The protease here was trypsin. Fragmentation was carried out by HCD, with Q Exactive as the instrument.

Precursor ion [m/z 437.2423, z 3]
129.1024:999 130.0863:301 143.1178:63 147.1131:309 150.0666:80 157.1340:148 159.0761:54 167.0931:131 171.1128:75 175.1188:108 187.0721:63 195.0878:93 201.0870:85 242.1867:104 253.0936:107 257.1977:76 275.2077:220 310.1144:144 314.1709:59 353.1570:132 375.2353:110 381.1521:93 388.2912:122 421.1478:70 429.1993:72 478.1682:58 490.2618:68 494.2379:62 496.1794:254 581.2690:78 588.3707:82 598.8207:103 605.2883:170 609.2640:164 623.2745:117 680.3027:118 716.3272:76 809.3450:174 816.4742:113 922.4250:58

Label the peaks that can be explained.
147.1131 -> y1 +K; 275.2077 -> y2 +K; 388.2912 -> y3 +I; 588.3707 -> y5 +AE; 816.4742 -> y7 +DI; 598.8207 -> y11++; 171.1128 -> b2 +LG; 494.2379 -> b5 +EGH; 609.2640 -> b6 +D; 922.4250 -> b9 +IAE; 129.1024 -> y1-H2O; 130.0863 -> y1-NH3; 257.1977 -> y2-H2O; 143.1178 -> a2; 581.2690 -> a6; 310.1144 -> int GHD; 314.1709 -> int IAE; 381.1521 -> int GEGH; 429.1993 -> int DIAE

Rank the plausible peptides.
1. LGEGHDIAEIKK | 0.99

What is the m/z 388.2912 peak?
The peak at m/z 388.2912 belongs to y3, i.e. the last 3 residues (IKK), charge 1+.